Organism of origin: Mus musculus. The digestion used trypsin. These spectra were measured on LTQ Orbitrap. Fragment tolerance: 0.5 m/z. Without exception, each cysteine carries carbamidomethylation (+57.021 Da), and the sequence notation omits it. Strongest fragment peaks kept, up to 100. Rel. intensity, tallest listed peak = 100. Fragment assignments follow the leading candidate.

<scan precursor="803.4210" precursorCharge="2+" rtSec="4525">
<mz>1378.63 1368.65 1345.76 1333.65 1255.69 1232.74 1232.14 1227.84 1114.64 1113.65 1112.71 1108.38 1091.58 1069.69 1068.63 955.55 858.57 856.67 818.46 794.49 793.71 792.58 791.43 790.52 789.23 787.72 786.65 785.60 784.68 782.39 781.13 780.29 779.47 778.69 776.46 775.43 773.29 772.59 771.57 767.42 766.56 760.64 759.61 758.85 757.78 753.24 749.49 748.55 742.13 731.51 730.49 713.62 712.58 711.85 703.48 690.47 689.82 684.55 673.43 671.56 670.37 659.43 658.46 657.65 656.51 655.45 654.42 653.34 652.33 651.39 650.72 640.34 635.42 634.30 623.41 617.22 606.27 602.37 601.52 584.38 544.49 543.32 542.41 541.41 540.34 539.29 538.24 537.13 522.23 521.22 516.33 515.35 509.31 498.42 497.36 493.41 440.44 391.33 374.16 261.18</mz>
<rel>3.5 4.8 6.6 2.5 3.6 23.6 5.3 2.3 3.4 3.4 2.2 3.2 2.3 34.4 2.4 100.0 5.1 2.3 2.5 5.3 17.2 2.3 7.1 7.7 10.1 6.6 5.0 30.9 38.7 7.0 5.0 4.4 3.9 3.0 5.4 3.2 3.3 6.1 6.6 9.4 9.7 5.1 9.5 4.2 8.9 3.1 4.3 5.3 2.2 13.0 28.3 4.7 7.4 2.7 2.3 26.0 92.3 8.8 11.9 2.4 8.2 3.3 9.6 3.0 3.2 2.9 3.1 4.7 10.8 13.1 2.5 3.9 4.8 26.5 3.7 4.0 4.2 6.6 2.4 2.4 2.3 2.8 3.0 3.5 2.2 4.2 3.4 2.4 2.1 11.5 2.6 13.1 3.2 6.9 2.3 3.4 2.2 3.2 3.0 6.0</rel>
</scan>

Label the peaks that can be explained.
955.55 [y9]; 1069.69 [y10]; 730.49 [b6-H2O]; 634.30 [b5-NH3]; 1232.74 [y11]; 651.39 [b5]; 673.43 [y12++]; 684.55 [y6]; 498.42 [y4]; 1345.76 [y12]; 771.57 [y7]; 261.18 [b2]; 748.55 [b6]; 858.57 [y8]; 635.42 [b5-NH3 M+1]; 623.41 [a5]; 1255.69 [b11]; 818.46 [b7-NH3]; 1091.58 [b10-NH3]

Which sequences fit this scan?
LFIYNPSSGEFLGR[Label:13C(6)], probability 99%

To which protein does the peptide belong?
Sodium/potassium-transporting ATPase subunit beta-3 (Atp1b3, P97370), residues 18 to 31.

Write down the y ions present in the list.
y4, y6, y7, y8, y9, y10, y11 and y12.

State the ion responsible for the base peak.
m/z: 955.55 | Ion: y9 | Description: the last 9 residues (PSSGEFLGR), charge 1+

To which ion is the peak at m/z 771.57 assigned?
The ion y7 gives the peak at m/z 771.57; it corresponds to the last 7 residues (SGEFLGR), charge 1+.